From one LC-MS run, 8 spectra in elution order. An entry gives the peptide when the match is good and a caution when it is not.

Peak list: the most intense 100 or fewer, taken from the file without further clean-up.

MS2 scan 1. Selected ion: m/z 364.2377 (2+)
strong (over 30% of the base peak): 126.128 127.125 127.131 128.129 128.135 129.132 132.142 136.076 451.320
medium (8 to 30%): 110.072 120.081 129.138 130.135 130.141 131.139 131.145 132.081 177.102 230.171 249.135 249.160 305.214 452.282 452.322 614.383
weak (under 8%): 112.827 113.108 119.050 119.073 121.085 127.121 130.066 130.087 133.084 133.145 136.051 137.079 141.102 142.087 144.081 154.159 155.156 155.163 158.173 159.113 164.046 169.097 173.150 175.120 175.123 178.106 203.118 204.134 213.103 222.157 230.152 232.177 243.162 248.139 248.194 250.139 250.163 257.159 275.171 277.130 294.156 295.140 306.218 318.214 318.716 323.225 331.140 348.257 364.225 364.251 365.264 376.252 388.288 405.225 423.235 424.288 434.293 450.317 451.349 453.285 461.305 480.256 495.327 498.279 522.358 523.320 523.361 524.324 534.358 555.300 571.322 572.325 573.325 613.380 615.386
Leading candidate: unknown

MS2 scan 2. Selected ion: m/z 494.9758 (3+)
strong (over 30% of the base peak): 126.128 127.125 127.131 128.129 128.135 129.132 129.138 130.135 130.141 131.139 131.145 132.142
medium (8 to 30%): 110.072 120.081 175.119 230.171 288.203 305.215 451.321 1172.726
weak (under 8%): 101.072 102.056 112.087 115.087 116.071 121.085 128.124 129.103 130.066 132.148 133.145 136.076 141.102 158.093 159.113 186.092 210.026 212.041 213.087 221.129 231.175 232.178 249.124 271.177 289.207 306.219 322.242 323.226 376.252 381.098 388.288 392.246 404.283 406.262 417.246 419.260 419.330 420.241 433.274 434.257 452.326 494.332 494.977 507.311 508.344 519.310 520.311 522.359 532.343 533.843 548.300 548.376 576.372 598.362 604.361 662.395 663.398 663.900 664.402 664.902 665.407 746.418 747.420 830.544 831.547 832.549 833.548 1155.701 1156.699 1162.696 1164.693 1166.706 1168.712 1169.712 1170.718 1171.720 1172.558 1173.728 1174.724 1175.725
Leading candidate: [TMTpro]-K[TMTpro]VTEEIR (moderate)
Identified fragments: [(102.056, "Imm-E"), (112.087, "Imm-R-NH3"), (126.128, "reporter ion"), (127.125, "reporter ion"), (127.131, "reporter ion"), (128.124, "reporter ion"), (128.129, "reporter ion"), (128.135, "reporter ion"), (129.132, "reporter ion"), (129.138, "reporter ion"), (130.135, "reporter ion"), (130.141, "reporter ion"), (131.139, "reporter ion"), (131.145, "reporter ion"), (132.142, "reporter ion"), (132.148, "reporter ion"), (133.145, "reporter ion"), (158.093, "y(1)-NH3"), (175.119, "y(1)"), (271.177, "y(2)-NH3"), (288.203, "y(2)"), (289.207, "y(2) isotope"), (305.215, "intact tag"), (306.219, "intact tag isotope"), (417.246, "y(3)"), (494.977, "prec+++"), (533.843, "b(4)++"), (598.362, "b(5)++")]

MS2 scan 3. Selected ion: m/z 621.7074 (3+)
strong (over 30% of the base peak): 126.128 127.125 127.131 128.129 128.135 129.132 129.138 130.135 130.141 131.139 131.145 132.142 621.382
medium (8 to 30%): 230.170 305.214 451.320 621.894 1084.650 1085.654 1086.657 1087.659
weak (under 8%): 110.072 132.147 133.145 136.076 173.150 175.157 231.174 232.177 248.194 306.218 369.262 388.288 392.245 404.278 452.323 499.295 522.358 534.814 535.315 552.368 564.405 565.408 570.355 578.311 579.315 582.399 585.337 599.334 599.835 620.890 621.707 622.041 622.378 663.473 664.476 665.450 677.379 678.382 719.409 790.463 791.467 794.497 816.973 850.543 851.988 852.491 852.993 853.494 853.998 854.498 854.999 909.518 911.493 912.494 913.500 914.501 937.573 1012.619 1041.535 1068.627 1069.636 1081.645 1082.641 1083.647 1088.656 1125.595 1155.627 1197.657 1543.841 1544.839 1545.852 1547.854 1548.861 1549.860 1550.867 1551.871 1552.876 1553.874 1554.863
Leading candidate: [TMTpro]-K[TMTpro]SEDEITK[TMTpro] selected as M+1 (high)
PTMs: a TMTpro tag on the N-terminus, a TMTpro tag on K1 and a TMTpro tag on K8
Formula: C63[13C]21H143N13[15N]6O26
Share of listed intensity explained: 79%
Residues the ladder does not order: S2-E3
Identified fragments: [(126.128, "reporter ion"), (127.125, "reporter ion"), (127.131, "reporter ion"), (128.129, "reporter ion"), (128.135, "reporter ion"), (129.132, "reporter ion"), (129.138, "reporter ion"), (130.135, "reporter ion"), (130.141, "reporter ion"), (131.139, "reporter ion"), (131.145, "reporter ion"), (132.142, "reporter ion"), (132.147, "reporter ion"), (133.145, "reporter ion"), (305.214, "intact tag"), (306.218, "intact tag isotope"), (369.262, "b(1)++"), (451.320, "y(1)"), (452.323, "y(1) isotope"), (534.814, "b(4)++"), (535.315, "b(4)++ isotope"), (552.368, "y(2)"), (599.334, "b(5)++"), (599.835, "b(5)++ isotope"), (665.450, "y(3)"), (794.497, "y(4)"), (909.518, "y(5)"), (1068.627, "b(4)"), (1069.636, "b(4) isotope"), (1125.595, "y(7)"), (1197.657, "b(5)")]

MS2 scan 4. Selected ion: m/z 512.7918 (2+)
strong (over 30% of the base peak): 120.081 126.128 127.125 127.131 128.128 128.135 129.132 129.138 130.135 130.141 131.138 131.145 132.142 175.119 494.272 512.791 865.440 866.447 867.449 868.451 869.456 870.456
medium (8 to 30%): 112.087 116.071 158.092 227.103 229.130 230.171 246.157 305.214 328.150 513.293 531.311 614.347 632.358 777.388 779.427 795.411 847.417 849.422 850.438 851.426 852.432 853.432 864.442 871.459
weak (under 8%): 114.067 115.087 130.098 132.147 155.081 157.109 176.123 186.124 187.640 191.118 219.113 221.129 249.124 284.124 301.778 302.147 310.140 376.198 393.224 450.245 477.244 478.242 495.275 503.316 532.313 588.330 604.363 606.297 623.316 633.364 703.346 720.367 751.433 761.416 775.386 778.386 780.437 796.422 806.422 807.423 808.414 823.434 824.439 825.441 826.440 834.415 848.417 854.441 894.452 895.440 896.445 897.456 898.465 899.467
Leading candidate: not identified

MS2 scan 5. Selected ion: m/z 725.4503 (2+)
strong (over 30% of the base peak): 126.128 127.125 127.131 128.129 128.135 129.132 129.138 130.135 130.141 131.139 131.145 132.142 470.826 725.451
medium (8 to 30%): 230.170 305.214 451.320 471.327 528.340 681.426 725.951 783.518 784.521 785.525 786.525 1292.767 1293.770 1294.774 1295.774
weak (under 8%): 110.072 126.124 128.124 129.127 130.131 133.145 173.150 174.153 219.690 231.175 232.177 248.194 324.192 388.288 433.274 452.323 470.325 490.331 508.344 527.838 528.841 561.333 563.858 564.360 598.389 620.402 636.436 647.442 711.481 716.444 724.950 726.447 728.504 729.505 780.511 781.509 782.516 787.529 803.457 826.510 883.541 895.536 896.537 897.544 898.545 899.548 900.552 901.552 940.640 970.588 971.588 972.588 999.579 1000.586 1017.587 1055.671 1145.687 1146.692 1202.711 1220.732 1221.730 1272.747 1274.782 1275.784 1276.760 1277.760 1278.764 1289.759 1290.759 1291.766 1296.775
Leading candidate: unknown

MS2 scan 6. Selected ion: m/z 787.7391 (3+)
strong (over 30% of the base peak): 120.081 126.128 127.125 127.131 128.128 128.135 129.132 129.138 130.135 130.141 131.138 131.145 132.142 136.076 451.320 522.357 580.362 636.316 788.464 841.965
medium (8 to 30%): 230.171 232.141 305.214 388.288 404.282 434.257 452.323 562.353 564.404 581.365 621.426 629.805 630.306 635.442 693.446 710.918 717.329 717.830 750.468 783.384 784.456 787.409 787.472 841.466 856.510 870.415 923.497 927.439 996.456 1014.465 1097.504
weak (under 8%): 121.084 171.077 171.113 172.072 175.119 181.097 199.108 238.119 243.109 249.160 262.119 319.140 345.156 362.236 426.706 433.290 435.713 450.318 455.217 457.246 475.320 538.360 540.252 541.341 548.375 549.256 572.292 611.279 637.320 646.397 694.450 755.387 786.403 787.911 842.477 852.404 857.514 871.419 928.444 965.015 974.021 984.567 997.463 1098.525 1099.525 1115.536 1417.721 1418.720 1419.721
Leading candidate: no reliable match

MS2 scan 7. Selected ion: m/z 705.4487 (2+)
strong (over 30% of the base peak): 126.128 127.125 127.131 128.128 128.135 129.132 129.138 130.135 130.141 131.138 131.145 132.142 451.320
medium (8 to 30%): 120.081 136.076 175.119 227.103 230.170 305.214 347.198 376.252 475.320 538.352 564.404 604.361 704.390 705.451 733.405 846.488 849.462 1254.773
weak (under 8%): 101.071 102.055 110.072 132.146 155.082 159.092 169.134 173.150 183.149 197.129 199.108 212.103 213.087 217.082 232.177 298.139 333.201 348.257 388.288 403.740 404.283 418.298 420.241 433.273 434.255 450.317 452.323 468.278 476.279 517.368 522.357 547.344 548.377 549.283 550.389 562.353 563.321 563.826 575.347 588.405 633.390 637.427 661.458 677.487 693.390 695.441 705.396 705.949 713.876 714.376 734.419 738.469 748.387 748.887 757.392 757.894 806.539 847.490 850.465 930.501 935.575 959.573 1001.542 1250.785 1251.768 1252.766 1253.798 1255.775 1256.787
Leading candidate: [TMTpro]-AVEEILK[TMTpro] (moderate) / [TMTpro]-AVEELLK[TMTpro] (very low)
Identified fragments (best match): [(102.055, "Imm-E"), (126.128, "reporter ion"), (127.125, "reporter ion"), (127.131, "reporter ion"), (128.128, "reporter ion"), (128.135, "reporter ion"), (129.132, "reporter ion"), (129.138, "reporter ion"), (130.135, "reporter ion"), (130.141, "reporter ion"), (131.138, "reporter ion"), (131.145, "reporter ion"), (132.142, "reporter ion"), (132.146, "reporter ion"), (305.214, "intact tag"), (348.257, "a(1)"), (376.252, "b(1)"), (451.320, "y(1)"), (452.323, "y(1) isotope"), (475.320, "b(2)"), (564.404, "y(2)"), (604.361, "b(3)"), (677.487, "y(3)"), (705.451, "prec++"), (705.949, "prec++ isotope"), (733.405, "b(4)"), (846.488, "b(5)"), (847.490, "b(5) isotope"), (935.575, "y(5)"), (959.573, "b(6)")]

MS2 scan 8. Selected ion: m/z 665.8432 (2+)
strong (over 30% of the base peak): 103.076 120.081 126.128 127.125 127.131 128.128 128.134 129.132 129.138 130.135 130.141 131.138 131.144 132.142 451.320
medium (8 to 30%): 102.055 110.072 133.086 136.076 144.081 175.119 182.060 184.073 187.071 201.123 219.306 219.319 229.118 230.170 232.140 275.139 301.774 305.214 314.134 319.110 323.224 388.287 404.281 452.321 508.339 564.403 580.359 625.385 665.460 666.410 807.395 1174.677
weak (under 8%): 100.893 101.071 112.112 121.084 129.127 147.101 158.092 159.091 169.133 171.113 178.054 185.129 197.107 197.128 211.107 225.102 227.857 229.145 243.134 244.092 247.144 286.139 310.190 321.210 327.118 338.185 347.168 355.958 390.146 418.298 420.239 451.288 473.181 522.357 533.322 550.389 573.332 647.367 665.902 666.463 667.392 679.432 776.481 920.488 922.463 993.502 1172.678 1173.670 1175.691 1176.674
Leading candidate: no peptide assigned

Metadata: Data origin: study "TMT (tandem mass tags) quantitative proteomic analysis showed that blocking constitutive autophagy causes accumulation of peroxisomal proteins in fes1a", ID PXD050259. Sample origin: Arabidopsis thaliana. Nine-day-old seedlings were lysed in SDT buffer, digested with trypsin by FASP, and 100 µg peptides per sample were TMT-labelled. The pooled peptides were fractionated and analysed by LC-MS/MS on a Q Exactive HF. Peptides were produced with trypsin as the protease. Fragmentation by HCD; spectra measured on Q Exactive HF.